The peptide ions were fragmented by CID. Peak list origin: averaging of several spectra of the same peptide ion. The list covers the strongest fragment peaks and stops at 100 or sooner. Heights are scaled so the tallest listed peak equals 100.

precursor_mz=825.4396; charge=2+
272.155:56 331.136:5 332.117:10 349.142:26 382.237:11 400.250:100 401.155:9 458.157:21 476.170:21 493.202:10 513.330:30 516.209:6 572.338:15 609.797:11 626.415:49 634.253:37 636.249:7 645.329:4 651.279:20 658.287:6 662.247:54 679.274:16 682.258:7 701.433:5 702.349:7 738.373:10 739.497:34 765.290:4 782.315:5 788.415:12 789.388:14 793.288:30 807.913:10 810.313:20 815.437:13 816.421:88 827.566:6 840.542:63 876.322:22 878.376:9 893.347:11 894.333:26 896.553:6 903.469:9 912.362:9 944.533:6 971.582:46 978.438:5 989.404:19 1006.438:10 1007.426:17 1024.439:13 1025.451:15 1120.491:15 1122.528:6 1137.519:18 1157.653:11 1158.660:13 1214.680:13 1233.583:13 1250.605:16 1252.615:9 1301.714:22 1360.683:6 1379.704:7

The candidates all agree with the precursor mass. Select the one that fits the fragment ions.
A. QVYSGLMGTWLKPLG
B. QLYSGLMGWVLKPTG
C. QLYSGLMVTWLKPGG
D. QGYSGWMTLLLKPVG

QGYSGWMTLLLKPVG (D). How many b and y ions match? 0 for A, 1 for B, 1 for C and 18 for D.

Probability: 99%
Peaks accounted for: {"y3": 272.155, "b3-H2O": 331.136, "b3-NH3": 332.117, "b3": 349.142, "y4-H2O": 382.237, "y4": 400.250, "b5-NH3": 476.170, "b5": 493.202, "y5": 513.330, "y6": 626.415, "a6": 651.279, "b6-NH3": 662.247, "b6": 679.274, "b13^2": 738.373, "y7": 739.497, "a7": 782.315, "b7-NH3": 793.288, "b7": 810.313, "p-H2O^2": 816.421, "y8": 840.542, "b8-H2O": 893.347, "b8-NH3": 894.333, "y9": 971.582, "b9-H2O": 1006.438, "b9": 1024.439, "b9 iso1": 1025.451, "b10-NH3": 1120.491, "b10": 1137.519, "y10": 1157.653, "y10 iso1": 1158.660, "y11": 1214.680, "b11-NH3": 1233.583, "b11": 1250.605, "y12": 1301.714, "b12-H2O": 1360.683}